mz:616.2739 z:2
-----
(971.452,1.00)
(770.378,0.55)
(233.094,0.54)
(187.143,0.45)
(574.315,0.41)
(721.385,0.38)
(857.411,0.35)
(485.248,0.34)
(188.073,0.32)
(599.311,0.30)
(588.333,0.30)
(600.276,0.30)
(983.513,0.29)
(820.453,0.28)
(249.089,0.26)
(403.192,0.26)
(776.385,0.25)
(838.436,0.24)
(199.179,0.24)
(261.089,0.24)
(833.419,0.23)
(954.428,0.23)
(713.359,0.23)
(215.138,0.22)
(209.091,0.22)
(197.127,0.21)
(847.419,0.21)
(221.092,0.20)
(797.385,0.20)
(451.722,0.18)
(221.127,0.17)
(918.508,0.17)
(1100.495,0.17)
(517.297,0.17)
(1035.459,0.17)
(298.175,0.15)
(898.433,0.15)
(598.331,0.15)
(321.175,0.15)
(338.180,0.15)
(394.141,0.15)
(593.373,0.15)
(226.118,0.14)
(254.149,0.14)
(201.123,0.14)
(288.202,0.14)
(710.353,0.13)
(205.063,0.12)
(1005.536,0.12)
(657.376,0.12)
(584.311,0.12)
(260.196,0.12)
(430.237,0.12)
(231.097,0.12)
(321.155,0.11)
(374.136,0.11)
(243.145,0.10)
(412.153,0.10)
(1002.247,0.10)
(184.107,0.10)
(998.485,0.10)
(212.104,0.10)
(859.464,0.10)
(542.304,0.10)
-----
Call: MENSGLDFYR
Estimated probability: 99%
Matched intensity: 30%; Backbone bonds with an ion: 8 of 9; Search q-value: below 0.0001; Protein match: Thymidylate kinase (tmk, Q8KCU7); Observed mass: 1230.533 Da
Interpreted peaks: 338.180 is y2; 485.248 is y3; 600.276 is y4; 713.359 is y5; 770.378 is y6; 857.411 is y7; 971.452 is y8; 1100.495 is y9; 261.089 is b2; 321.155 is y2-NH3; 954.428 is y8-NH3; 233.094 is a2

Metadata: The sample was prepared from Chlorobaculum tepidum TLS. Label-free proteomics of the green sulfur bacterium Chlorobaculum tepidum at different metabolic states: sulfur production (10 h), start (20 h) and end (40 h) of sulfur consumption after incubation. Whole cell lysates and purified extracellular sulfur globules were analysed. The sample: material: whole cell lysate; time: 40 hours post incubation. Digestion: trypsin. The method of fragmentation was HCD.